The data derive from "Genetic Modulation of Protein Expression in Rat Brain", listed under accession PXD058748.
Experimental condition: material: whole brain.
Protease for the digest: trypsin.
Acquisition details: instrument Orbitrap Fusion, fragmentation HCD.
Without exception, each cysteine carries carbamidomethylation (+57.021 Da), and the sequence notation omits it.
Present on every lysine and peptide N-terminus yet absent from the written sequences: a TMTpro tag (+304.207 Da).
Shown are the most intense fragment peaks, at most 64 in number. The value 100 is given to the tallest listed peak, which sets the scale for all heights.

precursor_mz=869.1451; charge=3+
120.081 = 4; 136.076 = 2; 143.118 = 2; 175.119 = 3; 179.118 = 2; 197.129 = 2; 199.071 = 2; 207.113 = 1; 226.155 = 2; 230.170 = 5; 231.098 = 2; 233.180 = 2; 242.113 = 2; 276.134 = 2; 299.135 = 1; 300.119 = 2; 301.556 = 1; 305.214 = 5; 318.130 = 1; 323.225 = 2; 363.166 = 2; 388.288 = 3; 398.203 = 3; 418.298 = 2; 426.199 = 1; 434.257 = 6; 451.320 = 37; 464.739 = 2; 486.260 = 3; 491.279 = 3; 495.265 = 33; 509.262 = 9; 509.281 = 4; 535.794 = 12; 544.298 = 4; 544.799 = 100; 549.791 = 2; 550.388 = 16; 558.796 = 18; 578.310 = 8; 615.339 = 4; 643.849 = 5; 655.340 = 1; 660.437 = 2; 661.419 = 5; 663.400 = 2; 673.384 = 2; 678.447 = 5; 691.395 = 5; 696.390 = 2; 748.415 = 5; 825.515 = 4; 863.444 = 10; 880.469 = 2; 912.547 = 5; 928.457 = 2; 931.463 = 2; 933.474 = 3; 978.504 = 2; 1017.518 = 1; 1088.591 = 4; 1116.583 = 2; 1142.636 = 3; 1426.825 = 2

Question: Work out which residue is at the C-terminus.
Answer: Lysine, i.e. K.

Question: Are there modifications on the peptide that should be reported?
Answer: Yes; oxidation on M7.

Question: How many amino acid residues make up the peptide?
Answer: 19 residues.

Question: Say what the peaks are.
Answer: 451.320 y1 +K; 550.388 y2 +V; 678.447 y3 +Q; 825.515 y4 +F; 912.547 y5 +S; 1142.636 y7 +TE; 434.257 b1 +E; 491.279 b2 +G; 578.310 b3 +S; 691.395 b4 +I; 748.415 b5 +G; 863.444 b6 +D; 660.437 y3-H2O; 661.419 y3-NH3; 673.384 b4-H2O; 1017.518 b8-CH4SO; 1116.583 b9-CH4SO; 663.400 a4; 300.119 internal TES-H2O; 318.130 internal TES; 363.166 internal SFQ; 120.081 Imm-F; 305.214 intact tag

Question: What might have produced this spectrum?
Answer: EGSIGDM(+15.99)AVLGITESFQVK (prob. 90%)

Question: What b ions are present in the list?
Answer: b1, b2, b3, b4, b5 and b6.

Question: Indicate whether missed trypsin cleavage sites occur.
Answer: Zero.